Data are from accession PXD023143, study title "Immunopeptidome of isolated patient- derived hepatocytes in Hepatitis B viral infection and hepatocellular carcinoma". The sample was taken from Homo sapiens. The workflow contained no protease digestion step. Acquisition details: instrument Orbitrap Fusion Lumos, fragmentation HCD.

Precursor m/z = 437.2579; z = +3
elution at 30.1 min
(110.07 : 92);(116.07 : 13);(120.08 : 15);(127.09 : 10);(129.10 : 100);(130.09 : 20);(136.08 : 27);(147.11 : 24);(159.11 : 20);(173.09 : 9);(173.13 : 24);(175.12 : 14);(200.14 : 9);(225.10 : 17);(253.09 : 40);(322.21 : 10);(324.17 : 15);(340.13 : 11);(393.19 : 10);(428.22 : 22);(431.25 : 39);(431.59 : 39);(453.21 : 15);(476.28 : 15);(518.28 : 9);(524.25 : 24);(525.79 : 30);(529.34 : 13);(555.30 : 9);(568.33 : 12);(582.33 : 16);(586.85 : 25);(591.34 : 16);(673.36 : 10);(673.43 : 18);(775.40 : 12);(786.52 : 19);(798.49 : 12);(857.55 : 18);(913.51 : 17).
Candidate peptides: {"HDSLAIERKIK": "very high"}
Modifications: none
Molecular formula: C57H100N18O17
Calculated monoisotopic mass: 1308.7514 Da
Share of listed intensity explained: 65%
Bond coverage: 8 of 10
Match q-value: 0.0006
From protein: Signal peptidase complex subunit 2 (SPCS2, Q15005)
Taxon: Homo sapiens
Neutral mass: 1308.752 Da
Order not shown by the fragments: E7-K9
Peak identities: 129.10 y1-H2O+ | 110.07 Imm-H | 253.09 b2+ | 431.59 parent-H2O+++ isotope | 431.25 parent-H2O+++ | 525.79 b9++ | 586.85 y10++ | 147.11 y1+ | 524.25 b5+ | 130.09 y1-NH3+ | 786.52 y6+ | 857.55 y7+ | 673.43 y5+ | 225.10 a2+ | 582.33 b10++ | 453.21 b4+ | 529.34 y9++ | 340.13 b3+